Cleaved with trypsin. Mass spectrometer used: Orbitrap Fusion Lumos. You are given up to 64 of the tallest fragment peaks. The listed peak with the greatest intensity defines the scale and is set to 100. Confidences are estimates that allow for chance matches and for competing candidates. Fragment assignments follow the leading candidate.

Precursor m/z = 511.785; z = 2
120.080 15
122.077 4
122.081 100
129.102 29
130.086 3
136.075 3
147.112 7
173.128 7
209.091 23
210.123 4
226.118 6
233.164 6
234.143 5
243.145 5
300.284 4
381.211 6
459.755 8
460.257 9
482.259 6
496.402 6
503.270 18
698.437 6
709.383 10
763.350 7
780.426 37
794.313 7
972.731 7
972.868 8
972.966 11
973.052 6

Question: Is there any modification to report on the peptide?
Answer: Negative.

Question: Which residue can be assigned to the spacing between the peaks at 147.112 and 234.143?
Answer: A residue mass of 87.032, that of serine (S), matches the observed gap of 87.031.

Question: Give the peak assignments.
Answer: Imm-F 120.080; y(1)-H2O 129.102; y(1)-NH3 130.086; y(1) 147.112; b(2)-NH3 226.118; y(2) 234.143; b(2) 243.145; y(3) 381.211; y(4) 482.259; p-NH3^2 503.270; y(6) 709.383; y(7) 780.426

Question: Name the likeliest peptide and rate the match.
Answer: NKANLTFSK
Confidence: secure, 99%

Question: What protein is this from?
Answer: Uncharacterized protein (SS50377_18839, V6LB86), residues 619 to 627.

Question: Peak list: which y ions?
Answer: y1, y2, y3, y4, y6 and y7.

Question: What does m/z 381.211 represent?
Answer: For m/z 381.211, the assignment is y(3): the last 3 residues (FSK), charge 1+.